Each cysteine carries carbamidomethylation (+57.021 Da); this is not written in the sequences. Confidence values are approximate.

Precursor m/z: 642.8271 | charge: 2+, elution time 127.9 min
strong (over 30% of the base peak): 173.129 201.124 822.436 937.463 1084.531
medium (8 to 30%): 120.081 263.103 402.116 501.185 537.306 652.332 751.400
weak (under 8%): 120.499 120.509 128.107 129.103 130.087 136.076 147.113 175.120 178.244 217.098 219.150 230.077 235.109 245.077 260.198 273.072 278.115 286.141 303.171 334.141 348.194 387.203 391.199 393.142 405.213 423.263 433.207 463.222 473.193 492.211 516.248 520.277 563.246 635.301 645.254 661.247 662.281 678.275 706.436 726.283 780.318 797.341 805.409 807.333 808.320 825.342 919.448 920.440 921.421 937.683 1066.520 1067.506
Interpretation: TVFDAVDNYLK (99%)
Modifications: none
Error: -0.1 ppm
Share of listed intensity explained: 84%
Bond coverage: 9 of 10
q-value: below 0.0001
Species: Caenorhabditis elegans
Order not shown by the fragments: T1-V2
Peak labels:
y1 147.113
y2 260.198
y3 423.263
y4 537.306
y5 652.332
y6 751.400
y7 822.436
y8 937.463
y9 1084.531
b2 201.124
b3 348.194
b4 463.222
y1-H2O 129.103
y1-NH3 130.087
y4-NH3 520.277
y5-NH3 635.301
y7-NH3 805.409
y8-H2O 919.448
y8-NH3 920.440
y9-H2O 1066.520
y9-NH3 1067.506
b5-H2O 516.248
a2 173.129
int(DN) 230.077
int(FD-CO) 235.109
int(FD) 263.103
int(NY) 278.115
int(DAV) 286.141
int(FDA) 334.141
int(NYL) 391.199
int(DNY) 393.142
int(VFDA) 433.207
int(VDNY) 492.211
imm(F) 120.081
imm(Y) 136.076

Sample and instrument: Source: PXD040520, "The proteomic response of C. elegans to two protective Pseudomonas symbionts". The biological material was derived from Caenorhabditis elegans. Experimental condition: material: whole body; genotype: wild type; treatment: Escherichia coli OP50 (control); time: 12 h post L4 (young adult); medium: peptone-free medium plates. Protein cleavage by trypsin. Instrument: Orbitrap Fusion Lumos (fragmentation by HCD).